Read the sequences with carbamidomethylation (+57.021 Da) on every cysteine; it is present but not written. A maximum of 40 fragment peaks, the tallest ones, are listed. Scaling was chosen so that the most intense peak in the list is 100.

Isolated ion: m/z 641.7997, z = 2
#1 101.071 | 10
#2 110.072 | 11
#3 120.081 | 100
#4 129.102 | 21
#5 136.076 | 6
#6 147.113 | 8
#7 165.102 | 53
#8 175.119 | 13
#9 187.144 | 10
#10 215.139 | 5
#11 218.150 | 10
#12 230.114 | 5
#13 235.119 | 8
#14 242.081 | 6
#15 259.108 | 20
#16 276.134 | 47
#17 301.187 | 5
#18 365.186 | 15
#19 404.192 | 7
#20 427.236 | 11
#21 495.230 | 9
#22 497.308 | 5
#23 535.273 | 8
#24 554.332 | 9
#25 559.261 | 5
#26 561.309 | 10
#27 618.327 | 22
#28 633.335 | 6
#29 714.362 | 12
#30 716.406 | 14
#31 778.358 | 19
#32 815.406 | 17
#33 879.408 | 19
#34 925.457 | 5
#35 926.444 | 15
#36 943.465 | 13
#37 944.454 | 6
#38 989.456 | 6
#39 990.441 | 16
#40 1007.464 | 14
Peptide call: FQQTCGPVM[+15.9949]AK
Reliability: very strong
Calculated monoisotopic mass: 1281.5846 Da | Matched intensity: 71% | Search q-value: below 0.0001 | Observed mass: 1281.585 Da | Order not shown by the fragments: F1-Q2, P7-V8
Labelled peaks: 101.071: immonium Q | 120.081: immonium F | 129.102: y1-18 | 147.113: y1 | 218.150: y2 | 230.114: int QT | 259.108: b2-17 | 276.134: b2 | 301.187: y3-64 | 365.186: y3 | 404.192: b3 | 495.230: y9-18^2 | 497.308: y5-64 | 554.332: y6-64 | 559.261: y10-18^2 | 561.309: y5 | 618.327: y6 | 714.362: y7-64 | 778.358: y7 | 815.406: y8-64 | 879.408: y8 | 943.465: y9-64 | 989.456: y9-18 | 990.441: y9-17 | 1007.464: y9

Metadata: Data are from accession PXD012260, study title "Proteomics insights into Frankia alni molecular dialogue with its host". Sample organism: Frankia alni ACN14a. Recorded for this sample: strain: ACN14a. Proteins were digested with trypsin. Instrument = Q Exactive.